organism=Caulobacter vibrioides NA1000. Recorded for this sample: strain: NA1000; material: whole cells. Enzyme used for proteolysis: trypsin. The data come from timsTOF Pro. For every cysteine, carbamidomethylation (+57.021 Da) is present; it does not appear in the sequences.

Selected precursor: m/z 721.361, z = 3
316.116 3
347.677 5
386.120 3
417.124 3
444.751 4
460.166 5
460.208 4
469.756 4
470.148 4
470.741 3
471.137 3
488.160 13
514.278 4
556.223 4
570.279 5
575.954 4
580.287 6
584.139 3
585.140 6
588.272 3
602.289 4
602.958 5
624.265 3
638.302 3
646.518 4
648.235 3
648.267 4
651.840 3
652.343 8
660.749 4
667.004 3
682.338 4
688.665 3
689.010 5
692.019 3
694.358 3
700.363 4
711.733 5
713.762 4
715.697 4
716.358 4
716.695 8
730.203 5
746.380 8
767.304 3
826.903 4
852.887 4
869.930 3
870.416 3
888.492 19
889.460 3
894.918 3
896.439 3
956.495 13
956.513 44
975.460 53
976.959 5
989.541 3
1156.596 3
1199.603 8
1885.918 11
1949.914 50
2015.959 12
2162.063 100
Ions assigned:
888.492: y7
444.751: y7^2
989.541: y8 +T
651.840: y11^2 +QGQ
716.358: y12^2 +E
1949.914: y16
975.460: y16^2
2015.959: b17
1885.918: y16-CH4SO
2162.063: prec
Plausible peptides:
- VLFSM[Oxidation]HEQGQTPERPYVK [90%]
Bond coverage: 6 of 17
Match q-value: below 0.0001
Taxon: Caulobacter vibrioides
Precursor neutral mass: 2161.061 Da
Order taken from the database: V1-L2, F3-H6, Q8-Q10, P12-V17